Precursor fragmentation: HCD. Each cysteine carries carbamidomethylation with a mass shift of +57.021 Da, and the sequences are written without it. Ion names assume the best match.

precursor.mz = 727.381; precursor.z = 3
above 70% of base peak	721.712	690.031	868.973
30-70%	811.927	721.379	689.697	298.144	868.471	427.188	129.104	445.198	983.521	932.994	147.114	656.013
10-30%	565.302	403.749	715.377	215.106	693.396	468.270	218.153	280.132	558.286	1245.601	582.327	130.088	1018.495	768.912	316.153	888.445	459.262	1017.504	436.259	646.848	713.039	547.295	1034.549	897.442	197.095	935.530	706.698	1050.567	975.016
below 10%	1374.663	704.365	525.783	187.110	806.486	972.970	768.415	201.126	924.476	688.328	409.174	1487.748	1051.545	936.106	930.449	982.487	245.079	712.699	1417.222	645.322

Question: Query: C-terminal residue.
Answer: Lysine, symbol K.

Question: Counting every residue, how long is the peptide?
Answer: It contains 19 residues.

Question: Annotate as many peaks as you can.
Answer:
147.11,y(1)
218.15,y(2)
436.26,y(4)
565.30,y(5)
693.40,y(6)
806.49,y(7)
403.75,y(7)²⁺
935.53,y(8)
468.27,y(8)²⁺
1050.57,y(9)
525.78,y(9)²⁺
582.33,y(10)²⁺
646.85,y(11)²⁺
704.37,y(12)²⁺
768.42,y(13)²⁺
811.93,y(14)²⁺
868.47,y(15)²⁺
445.20,b(4)
558.29,b(5)
645.32,b(6)
888.45,b(8)
1017.50,b(9)
1245.60,b(11)
1374.66,b(12)
1487.75,b(13)
129.10,y(1)-H2O
130.09,y(1)-NH3
201.13,y(2)-NH3
547.30,y(5)-H2O
459.26,y(8)-H2O²⁺
427.19,b(4)-H2O
972.97,b(17)-H2O²⁺
721.38,precursor-H2O³⁺
721.71,precursor-NH3³⁺
245.08,int. DE
868.97,y(15)²⁺ 13C

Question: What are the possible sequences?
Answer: (carb)-ATTQISKDELDELKEAFAK (almost certain)

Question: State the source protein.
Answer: Plastin-3 (PLS3, P13797), residues 5 to 23.